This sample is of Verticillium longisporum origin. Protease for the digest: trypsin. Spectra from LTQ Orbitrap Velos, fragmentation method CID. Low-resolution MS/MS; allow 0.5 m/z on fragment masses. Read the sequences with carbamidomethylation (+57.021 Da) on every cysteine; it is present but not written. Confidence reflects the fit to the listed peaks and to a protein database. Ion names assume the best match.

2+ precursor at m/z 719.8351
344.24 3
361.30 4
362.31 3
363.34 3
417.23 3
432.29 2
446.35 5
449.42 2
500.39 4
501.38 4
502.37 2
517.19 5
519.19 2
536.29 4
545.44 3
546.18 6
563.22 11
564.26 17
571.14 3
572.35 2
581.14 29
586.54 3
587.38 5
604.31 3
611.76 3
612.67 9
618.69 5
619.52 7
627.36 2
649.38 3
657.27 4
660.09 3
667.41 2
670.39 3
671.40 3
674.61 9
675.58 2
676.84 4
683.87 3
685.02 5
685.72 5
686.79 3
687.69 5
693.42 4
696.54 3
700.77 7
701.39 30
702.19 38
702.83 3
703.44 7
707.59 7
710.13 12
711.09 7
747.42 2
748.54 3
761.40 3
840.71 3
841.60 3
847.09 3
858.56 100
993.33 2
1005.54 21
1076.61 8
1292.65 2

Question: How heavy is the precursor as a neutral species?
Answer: 1437.656 Da, the result of (m/z minus 1.00728) times 2.

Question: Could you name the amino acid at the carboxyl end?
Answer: Residue: lysine (K).

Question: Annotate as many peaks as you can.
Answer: 446.35 is y4+, 545.44 is y5+ +V, 858.56 is y8+ +PTD, 1005.54 is y9+ +F, 1076.61 is y10+ +A, 612.67 is y11++ +M[+15.9949], 581.14 is b5+, 1292.65 is b12+, 417.23 is b4-NH3+, 563.22 is b5-H2O+, 564.26 is b5-NH3+

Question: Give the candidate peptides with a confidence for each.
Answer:
#1 TNM[+15.9949]AFPTDVNGQK: confident

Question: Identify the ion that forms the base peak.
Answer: Identity of m/z 858.56: y8+ - the last 8 residues (PTDVNGQK), charge 1+.